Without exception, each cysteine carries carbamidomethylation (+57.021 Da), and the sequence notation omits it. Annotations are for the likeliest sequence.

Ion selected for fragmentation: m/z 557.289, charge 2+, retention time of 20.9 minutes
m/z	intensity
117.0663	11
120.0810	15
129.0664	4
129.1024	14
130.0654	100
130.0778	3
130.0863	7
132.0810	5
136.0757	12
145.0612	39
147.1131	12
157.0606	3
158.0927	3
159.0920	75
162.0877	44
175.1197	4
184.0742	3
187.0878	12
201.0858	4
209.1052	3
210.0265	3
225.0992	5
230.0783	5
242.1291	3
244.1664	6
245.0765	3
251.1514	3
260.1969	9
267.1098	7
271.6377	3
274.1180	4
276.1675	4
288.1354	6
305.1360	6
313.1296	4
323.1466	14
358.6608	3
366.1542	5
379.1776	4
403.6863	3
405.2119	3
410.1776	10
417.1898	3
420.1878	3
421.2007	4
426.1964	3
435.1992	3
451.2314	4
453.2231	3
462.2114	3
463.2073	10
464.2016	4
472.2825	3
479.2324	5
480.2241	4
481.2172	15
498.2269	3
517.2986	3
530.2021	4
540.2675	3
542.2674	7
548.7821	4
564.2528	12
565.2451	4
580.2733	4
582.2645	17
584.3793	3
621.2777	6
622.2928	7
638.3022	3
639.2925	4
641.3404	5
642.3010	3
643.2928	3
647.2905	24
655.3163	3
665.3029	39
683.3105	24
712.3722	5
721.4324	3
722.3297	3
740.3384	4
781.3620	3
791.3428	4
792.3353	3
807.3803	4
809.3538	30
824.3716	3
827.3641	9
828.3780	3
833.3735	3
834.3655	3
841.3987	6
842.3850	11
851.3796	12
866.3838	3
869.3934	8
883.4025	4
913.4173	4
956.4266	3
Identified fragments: 129.1024 = y1-H2O, 136.0757 = Y immonium, 147.1131 = y1, 260.1969 = y2, 130.0863 = y1-NH3, 366.1542 = b3, 479.2324 = b4, 548.7821 = prec-NH3^2, 642.3010 = b5, 472.2825 = y4, 722.3297 = b6-NH3, 462.2114 = b4-NH3
Best candidate: NNHLYPDIK 65%
Measured neutral mass: 1112.563 Da
Probable second peptide in the scan: HEALENDFAVHETR/3 at m/z 556.60, with 175.1197 = y1, 267.1098 = b2, 276.1675 = y2, 405.2119 = y3, 451.2314 = b4, 542.2674 = y4, 580.2733 = b5, 641.3404 = y5, 712.3722 = y6

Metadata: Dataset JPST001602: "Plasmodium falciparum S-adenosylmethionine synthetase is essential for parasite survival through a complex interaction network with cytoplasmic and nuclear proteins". Conditions of this sample: organism: Plasmodium falciparum; strain: NF54; extract: streptavidin pull-down of biotinylated proteins; method: nanoLC-MS/MS Orbitrap Exploris 480 DDA positive mode. The digestion used trypsin. Note that fragmentation was by HCD.